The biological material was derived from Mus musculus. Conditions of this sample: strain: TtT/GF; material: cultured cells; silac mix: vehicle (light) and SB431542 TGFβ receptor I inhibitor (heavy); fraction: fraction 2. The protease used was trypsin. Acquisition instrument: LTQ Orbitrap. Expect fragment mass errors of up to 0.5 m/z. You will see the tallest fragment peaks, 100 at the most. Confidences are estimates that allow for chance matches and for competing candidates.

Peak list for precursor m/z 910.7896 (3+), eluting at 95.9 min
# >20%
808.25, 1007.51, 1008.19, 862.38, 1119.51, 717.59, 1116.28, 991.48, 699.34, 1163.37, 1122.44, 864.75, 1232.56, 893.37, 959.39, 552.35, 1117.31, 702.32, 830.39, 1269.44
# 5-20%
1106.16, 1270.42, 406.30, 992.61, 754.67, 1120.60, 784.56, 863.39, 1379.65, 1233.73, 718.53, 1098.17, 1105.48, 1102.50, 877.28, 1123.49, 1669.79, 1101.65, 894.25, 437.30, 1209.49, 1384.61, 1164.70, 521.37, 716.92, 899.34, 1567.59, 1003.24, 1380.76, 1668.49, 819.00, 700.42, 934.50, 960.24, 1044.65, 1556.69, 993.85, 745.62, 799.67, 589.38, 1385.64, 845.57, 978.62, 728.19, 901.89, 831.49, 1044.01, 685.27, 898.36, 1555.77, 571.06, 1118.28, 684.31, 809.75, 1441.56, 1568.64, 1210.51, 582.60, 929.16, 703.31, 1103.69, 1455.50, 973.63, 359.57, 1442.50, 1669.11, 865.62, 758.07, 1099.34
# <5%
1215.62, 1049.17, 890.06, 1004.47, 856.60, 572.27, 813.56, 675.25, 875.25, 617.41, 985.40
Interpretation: MYSYVTEELPQLINANFPVDPQR(+6.02)
How sure: 0.99
Modified residues: a heavy SILAC label on R23
Elemental formula: C117[13C]6H186N30O38S
Backbone bonds with an ion: 9 of 22
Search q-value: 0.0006
Protein: S-formylglutathione hydrolase (Esd, Q9R0P3)
Location: 120-142
Taxon: Mus musculus
Neutral mass: 2729.347 Da
Residues the ladder does not order: M1-V5, T6-E7, E8-L9, P10-L12, N14-A15, N16-F17, P18-V19, P21-R23
Fragment annotation: 406.30 = y3+ +PQR(+6.02) | 521.37 = y4+ +D | 717.59 = y6+ +PV | 978.62 = y8+ +NF | 582.60 = y10++ +NA | 808.25 = y14++ | 929.16 = y16++ +EL | 1044.01 = y18++ +TE | 728.19 = b12++ | 784.56 = b13++ +I | 877.28 = b15++ +NA | 1007.51 = b17++ +NF | 1105.48 = b19++ +PV | 1163.37 = b20++ +D | 985.40 = b8-H2O+ | 864.75 = y15++ or y7+ | 718.53 = y6+ 13C